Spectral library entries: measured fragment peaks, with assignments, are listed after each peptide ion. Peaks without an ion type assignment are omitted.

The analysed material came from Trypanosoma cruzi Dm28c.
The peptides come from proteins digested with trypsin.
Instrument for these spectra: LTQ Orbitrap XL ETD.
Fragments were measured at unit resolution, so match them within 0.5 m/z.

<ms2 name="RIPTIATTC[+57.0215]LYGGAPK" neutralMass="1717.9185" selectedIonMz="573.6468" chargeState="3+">
<m_z>244.16 315.21 355.14 418.82 429.19 433.27 468.25 483.91 507.92 534.23 581.35 592.29 593.28 645.96 652.38 653.44 702.89 705.35 706.30 729.53 738.56 753.36 865.43 866.43</m_z>
<relInt>18.35 8.03 3.78 25.85 24.34 4.09 8.72 6.83 9.29 10.23 11.76 33.50 6.69 25.17 20.81 4.10 17.82 18.49 7.28 26.56 100.00 4.83 16.74 5.07</relInt>
<assignment>"y2" "y3" "y4-NH3" "b8-H2O++" "y5" "y8++" "b4" "y9++" "b9++" "y10++" "b5" "y6" "y6 iso1" "b11++" "b6" "b6 iso1" "b13++" "y7" "y7 iso1" "b14-H2O++" "b14++" "b7" "y8" "y8 iso1"</assignment>
</ms2>
P(correct): 99%

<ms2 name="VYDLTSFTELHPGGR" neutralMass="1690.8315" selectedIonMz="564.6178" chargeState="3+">
<m_z>235.04 263.11 378.12 379.22 386.22 387.18 491.25 523.37 601.38 657.95 715.48 797.01</m_z>
<relInt>9.74 2.84 7.52 1.86 5.69 1.61 2.01 3.26 27.10 17.59 100.00 14.36</relInt>
<assignment>"a2" "b2" "b3" "b3 iso1" "y4" "y4 iso1" "b4" "y5" "y11++" "y12++" "y13++" "y14++"</assignment>
</ms2>
P(correct): 99%

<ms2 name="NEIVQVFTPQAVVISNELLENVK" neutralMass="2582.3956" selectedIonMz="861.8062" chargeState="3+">
<m_z>357.19 360.15 456.38 489.33 490.33 585.32 602.40 603.27 663.96 683.34 684.40 713.55 714.90 715.56 827.33 830.35 831.45 931.50 935.13 951.30 958.51 959.59 1000.82 1045.55 1046.54 1064.46 1112.74 1158.59 1219.39 1257.77 1326.70</m_z>
<relInt>19.38 24.28 19.65 80.91 19.71 19.51 67.82 29.76 35.55 82.67 28.64 33.84 19.86 40.26 31.15 50.63 28.76 61.23 22.24 85.94 62.35 35.77 41.21 66.94 52.54 45.97 41.26 45.83 100.00 34.96 18.80</relInt>
<assignment>"b3" "y3" "b4" "y4" "y4 iso1" "y5-NH3" "y5" "y5 iso1" "b12++" "b6" "b6 iso1" "b13++" "y13++" "y6" "y15++" "b7" "b7 iso1" "b8" "b17++" "y17++" "y8" "y8 iso1" "y18++" "y9" "y9 iso1" "y19++" "b20++" "y10" "b22++" "y11" "b12"</assignment>
</ms2>
P(correct): 99%

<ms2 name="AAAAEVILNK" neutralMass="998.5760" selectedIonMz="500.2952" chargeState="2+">
<m_z>214.04 244.07 257.15 261.14 285.11 374.23 414.24 429.33 513.25 586.37 626.38 715.47 716.50 739.56 740.50 786.51 857.50 858.54</m_z>
<relInt>28.07 20.46 23.91 35.18 33.06 61.35 92.82 73.25 38.79 91.90 58.68 100.00 25.83 37.46 20.72 77.34 90.73 25.50</relInt>
<assignment>"b3" "y2-NH3" "a4" "y2" "b4" "y3" "b5" "y8++" "b6" "y5" "b7" "y6" "y6 iso1" "b8" "b8 iso1" "y7" "y8" "y8 iso1"</assignment>
</ms2>
P(correct): 99%